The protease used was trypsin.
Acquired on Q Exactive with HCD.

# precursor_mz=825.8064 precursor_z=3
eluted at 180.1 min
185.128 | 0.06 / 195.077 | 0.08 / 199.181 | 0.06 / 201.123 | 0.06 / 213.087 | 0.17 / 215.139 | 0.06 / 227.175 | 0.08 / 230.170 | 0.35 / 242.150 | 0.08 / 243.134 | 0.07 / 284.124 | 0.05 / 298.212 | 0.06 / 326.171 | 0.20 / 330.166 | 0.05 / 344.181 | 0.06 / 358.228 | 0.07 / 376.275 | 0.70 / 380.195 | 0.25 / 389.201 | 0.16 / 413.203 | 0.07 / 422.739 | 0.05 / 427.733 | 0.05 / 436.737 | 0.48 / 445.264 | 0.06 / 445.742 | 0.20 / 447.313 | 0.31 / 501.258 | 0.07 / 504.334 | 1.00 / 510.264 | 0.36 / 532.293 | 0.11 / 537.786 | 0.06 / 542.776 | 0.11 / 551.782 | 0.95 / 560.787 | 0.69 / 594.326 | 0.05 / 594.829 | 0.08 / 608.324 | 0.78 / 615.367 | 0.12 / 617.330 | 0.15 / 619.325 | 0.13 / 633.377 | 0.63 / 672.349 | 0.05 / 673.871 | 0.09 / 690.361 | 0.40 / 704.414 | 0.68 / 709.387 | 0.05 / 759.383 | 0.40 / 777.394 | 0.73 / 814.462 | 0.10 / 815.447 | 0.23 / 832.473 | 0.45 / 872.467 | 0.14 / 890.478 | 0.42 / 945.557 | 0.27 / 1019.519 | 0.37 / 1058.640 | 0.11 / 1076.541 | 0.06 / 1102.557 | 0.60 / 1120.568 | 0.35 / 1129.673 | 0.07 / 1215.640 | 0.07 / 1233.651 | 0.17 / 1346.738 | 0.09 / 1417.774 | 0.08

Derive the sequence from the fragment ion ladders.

The 3+ precursor at m/z 825.8064 corresponds to a neutral mass of 2474.397 Da.

y series (read from the C-terminus; start 19.018, water plus a proton):
y1 376.275: +357.257 = K(+229.16)
y2 447.313: +71.038 = A
y3 504.334: +57.021 = G
y4 633.377: +129.043 = E
y5 704.414: +71.037 = A
y6 832.473: +128.059 = Q
y7 945.557: +113.084 = L/I
y8 1058.640: +113.083 = L/I
y9 1129.673: +71.033 = A
Remainder from the last y ion to MH+: 1345.73 = an unread stretch

b ladder, read from the N-terminal end, beginning with a proton (1.007):
b1 358.228: +357.221 = Q with the terminal +229.16
b2 445.264: +87.036 = S
b3 532.293: +87.029 = S
b4 619.325: +87.032 = S
b5 690.361: +71.036 = A
b6 777.394: +87.033 = S
b7 890.478: +113.084 = L/I
b8 1019.519: +129.041 = E
b9 1120.568: +101.049 = T
b10 1233.651: +113.083 = L/I
b11 1346.738: +113.087 = L/I
b12 1417.774: +71.036 = A

Spectrum assigned to (+229.16)-QSSSASLETLLALLQAEGAK(+229.16) (calc. 2474.400 Da). The steps do not tell L from I, so the letters chosen there are not shown by the ladders.

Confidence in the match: confident
Fragment ions: 376.28 (y1 +K(+229.16)) | 447.31 (y2 +A) | 504.33 (y3 +G) | 633.38 (y4 +E) | 704.41 (y5 +A) | 832.47 (y6 +Q) | 945.56 (y7 +L) | 1058.64 (y8 +L) | 1129.67 (y9 +A) | 358.23 (b1 +(+229.16)-Q) | 445.26 (b2 +S) | 532.29 (b3 +S) | 619.33 (b4 +S) | 690.36 (b5 +A) | 777.39 (b6 +S) | 890.48 (b7 +L) | 1019.52 (b8 +E) | 1120.57 (b9 +T) | 1233.65 (b10 +L) | 1346.74 (b11 +L) | 1417.77 (b12 +A) | 615.37 (y4-H2O) | 814.46 (y6-H2O) | 815.45 (y6-NH3) | 672.35 (b5-H2O) | 759.38 (b6-H2O) | 872.47 (b7-H2O) | 1102.56 (b9-H2O) | 1215.64 (b10-H2O) | 185.13 (int(LA)) | 199.18 (int(LL-CO)) | 201.12 (int(SL)) | 215.14 (int(TL)) | 227.18 (int(LL)) | 242.15 (int(LQ)) | 243.13 (int(LE)) | 298.21 (int(LLA)) | 326.17 (int(LET-H2O)) | 330.17 (int(SLE)) | 344.18 (int(LET)) | 230.17 (tag ion)